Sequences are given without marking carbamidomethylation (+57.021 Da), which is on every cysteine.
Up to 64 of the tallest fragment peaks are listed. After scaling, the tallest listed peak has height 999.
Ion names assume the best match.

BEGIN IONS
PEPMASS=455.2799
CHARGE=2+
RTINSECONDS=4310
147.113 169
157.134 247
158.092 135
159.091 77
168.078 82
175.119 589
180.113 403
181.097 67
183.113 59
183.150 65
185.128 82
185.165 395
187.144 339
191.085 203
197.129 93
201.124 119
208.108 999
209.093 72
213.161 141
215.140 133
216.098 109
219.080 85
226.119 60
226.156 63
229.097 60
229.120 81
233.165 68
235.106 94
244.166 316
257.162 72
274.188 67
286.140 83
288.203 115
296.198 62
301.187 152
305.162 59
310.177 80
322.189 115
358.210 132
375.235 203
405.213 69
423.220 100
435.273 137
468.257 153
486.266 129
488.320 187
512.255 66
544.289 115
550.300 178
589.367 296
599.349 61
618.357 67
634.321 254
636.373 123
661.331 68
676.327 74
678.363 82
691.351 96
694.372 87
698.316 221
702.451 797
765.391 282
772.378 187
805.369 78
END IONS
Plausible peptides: no peptide assigned

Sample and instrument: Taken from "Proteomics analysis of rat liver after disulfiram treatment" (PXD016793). The material is from Rattus norvegicus. Sample conditions: strain: Sprague-Dawley; material: liver; treatment: disulfiram; dose: 100 mg/kg body weight; medium: standard diet; time: 12 weeks. The digesting enzyme was trypsin. Fragment spectra were generated by HCD and measured on Q Exactive.